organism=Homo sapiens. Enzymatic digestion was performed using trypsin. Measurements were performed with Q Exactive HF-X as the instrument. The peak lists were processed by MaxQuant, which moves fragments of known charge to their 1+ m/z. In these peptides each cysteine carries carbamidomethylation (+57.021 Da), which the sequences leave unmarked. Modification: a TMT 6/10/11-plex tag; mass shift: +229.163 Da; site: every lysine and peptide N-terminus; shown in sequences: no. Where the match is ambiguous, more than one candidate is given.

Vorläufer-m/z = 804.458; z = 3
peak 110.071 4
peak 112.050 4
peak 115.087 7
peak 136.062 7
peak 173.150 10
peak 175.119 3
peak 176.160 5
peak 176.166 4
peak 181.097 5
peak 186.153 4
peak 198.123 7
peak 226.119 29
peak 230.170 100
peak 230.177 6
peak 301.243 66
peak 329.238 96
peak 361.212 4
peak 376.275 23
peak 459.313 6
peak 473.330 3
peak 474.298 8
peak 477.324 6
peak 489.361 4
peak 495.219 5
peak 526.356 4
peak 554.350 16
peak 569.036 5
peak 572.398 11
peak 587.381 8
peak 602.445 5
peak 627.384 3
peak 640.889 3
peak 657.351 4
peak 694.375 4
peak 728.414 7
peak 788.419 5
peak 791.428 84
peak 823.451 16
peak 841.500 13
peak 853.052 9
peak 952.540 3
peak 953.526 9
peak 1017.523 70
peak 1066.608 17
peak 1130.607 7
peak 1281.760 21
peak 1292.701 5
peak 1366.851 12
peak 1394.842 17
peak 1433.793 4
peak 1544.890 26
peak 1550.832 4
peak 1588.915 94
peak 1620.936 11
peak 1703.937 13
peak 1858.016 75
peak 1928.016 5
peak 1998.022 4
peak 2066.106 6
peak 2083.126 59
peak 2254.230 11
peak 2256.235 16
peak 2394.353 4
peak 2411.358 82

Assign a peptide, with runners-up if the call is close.
VPQPGN(deam)TKIPEPGCTK, probability 95%

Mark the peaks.
intact tag 230.170; b1 329.238; y10 1588.915; y5 791.428; p 2411.358; y13 1858.016; y7 1017.523; a1 301.243; y15 2083.126; internal PQ 226.119; y1 376.275; b8 1281.760; b9 1394.842; b6 823.451; b3 554.350; y11 1703.937; internal PGN(deam)TKI 841.500; a9 1366.851; b11 1620.936; internal TKI 572.398; y8 1130.607; internal PQ-28 198.123; internal PGN(deam)TK 728.414; y2 477.324; y2-18 459.313; y15-17 2066.106; internal PQPGN(deam) 495.219; a3 526.356; y4 694.375

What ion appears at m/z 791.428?
The signal at m/z 791.428 is annotated y5: the last 5 residues (PGCTK), charge 1+.